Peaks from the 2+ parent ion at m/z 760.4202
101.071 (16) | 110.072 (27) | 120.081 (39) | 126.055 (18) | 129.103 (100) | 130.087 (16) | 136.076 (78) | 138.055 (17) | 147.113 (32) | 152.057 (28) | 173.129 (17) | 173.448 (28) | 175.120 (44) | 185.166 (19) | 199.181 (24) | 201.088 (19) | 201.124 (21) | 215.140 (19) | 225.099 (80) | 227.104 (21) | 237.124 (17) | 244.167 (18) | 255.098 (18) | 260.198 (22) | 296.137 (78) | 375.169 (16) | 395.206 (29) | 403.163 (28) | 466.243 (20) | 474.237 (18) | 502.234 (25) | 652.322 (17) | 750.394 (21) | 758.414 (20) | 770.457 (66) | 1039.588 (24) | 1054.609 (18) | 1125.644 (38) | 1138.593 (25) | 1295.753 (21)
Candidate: SHAVANGIPVVSVNR (highly likely)
Mods: none
Chemical formula: C65H110N22O20
Theoretical neutral mass: 1518.8267 Da
Bond coverage: 6 of 14
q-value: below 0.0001
Residues whose order the peaks leave open: S1-H2, N6-I8, P9-N14
Matched peaks: {"imm H": 110.072, "y1": 175.120, "b2": 225.099, "b3": 296.137, "b4": 395.206, "b5": 466.243, "b8": 750.394, "y7": 770.457, "y10": 1054.609, "y11": 1125.644, "y13": 1295.753}

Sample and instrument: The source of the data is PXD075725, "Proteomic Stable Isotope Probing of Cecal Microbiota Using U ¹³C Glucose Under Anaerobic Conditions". Recorded for this sample: organism: mouse cecal microbiota; treatment: 100% U-13C glucose labelling; medium: deoxygenated M9 medium with 0.3 g/L sodium thioglycolate; setting: anaerobic incubation. The protease used was trypsin. Mass spectrometer: Orbitrap Fusion Lumos. Fragmentation method: HCD.